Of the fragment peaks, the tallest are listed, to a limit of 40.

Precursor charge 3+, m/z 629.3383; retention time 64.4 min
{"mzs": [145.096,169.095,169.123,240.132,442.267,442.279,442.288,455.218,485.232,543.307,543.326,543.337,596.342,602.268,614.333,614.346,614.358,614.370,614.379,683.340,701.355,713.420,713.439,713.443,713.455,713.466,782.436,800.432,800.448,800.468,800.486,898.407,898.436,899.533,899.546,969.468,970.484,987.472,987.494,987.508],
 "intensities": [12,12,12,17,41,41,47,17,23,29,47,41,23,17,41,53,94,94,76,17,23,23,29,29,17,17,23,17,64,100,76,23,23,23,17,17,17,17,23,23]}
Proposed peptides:
* TAGTVGDVAGSAVSVATPVAR (fairly confident)
Modified residues: none | Formula: C79H136N24O29 | Theoretical neutral mass: 1884.9905 Da | Cleavages seen: 8 of 20 | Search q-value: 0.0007 | Observed mass: 1884.993 Da
Matched peaks: y4 (442.279); y5 (543.326); y6 (614.358); y7 (713.439); y8 (800.468); y9 (899.533); b7 (602.268); b8 (701.355); b12 (987.472); y6-H2O (596.342); b8-H2O (683.340); b11-H2O (898.436); b12-H2O (969.468); a2 (145.096)

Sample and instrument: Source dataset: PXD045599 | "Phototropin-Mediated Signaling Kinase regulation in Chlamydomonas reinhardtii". Species: Chlamydomonas reinhardtii. Digested with trypsin. Mass spectrometer: TripleTOF 5600.